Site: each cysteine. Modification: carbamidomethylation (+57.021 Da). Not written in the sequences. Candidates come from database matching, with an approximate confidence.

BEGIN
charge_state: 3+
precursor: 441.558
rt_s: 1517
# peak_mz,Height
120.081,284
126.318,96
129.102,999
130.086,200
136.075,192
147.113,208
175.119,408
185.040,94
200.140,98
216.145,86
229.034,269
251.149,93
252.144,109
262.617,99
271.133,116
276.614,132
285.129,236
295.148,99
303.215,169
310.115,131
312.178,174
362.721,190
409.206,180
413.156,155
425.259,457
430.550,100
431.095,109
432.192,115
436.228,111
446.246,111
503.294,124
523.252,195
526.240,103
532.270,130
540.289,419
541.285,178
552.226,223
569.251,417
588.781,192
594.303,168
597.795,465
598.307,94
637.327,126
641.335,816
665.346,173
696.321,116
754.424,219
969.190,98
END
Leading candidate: KMGDHLTN[Deamidated]LHR
Confidence in the match: secure, 99%
Modifications: deamidation on N8 | Theoretical neutral mass: 1321.6561 Da | Share of listed intensity explained: 48% | Bond coverage: 9 of 10 | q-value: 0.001 | Protein's organism: Homo sapiens | Stretches of unproven order: G3-D4
Explained peaks: {"y1": 175.12, "y2": 312.18, "y3": 425.26, "y4": 540.29, "y5": 641.34, "y6": 754.42, "y7(2+)": 446.25, "y9(2+)": 532.27, "y10(2+)": 597.80, "b4": 432.19, "b5": 569.25, "b5(2+)": 285.13, "y2-NH3": 295.15, "y10-H2O(2+)": 588.78, "b5-NH3": 552.23, "b5-NH3(2+)": 276.61, "int HL": 251.15, "int GDH": 310.12}

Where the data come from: The sample was taken from Homo sapiens. Conditions of this sample: material: frontal cortex; clinical group: Alzheimer's disease. Proteolysis was carried out with trypsin. The instrument was Orbitrap Eclipse, and the fragmentation method was HCD.